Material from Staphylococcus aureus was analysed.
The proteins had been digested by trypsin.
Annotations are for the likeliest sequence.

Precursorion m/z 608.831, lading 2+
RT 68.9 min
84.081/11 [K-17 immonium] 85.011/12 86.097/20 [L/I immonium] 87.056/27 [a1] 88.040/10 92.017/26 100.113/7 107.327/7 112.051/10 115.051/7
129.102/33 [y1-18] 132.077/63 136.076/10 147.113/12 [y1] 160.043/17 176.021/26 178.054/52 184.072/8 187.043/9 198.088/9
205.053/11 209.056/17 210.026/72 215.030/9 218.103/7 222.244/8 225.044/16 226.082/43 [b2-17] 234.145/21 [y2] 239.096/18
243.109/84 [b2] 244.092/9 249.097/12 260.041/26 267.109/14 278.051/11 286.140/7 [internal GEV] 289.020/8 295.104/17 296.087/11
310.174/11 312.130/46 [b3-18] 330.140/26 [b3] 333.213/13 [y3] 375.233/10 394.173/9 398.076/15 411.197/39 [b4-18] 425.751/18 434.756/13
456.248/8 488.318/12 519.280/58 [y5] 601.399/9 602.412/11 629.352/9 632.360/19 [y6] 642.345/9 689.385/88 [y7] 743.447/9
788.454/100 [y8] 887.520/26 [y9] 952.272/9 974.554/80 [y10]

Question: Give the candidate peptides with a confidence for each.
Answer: {"NQSVVGIGEVSK": "almost certain"}

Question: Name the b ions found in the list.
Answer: b2 and b3.